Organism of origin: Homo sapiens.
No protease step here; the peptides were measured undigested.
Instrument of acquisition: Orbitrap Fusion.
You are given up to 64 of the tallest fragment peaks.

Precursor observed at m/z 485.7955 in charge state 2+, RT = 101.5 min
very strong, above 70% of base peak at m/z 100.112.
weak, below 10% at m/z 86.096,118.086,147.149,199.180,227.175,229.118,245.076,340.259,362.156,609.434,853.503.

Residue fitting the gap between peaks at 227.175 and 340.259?
Subtraction gives 113.084, which matches the residue mass of leucine or isoleucine (L/I) (113.084).

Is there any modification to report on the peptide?
The answer is no.

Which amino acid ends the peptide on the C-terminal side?
It is valine (V).

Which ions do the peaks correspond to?
118.09 [y1 +V] | 362.16 [y3 +DE] | 227.18 [b2 +LL] | 340.26 [b3 +L] | 609.43 [b6 +VGI] | 853.50 [b8 +DE] | 229.12 [y2-H2O] | 199.18 [a2] | 86.10 [imm L/I]

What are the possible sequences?
* LLLVGIDEV (0.99)

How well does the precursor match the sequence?
Calculated m/z 485.7946 implies an error of +1.9 ppm.

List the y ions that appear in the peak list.
y1 and y3.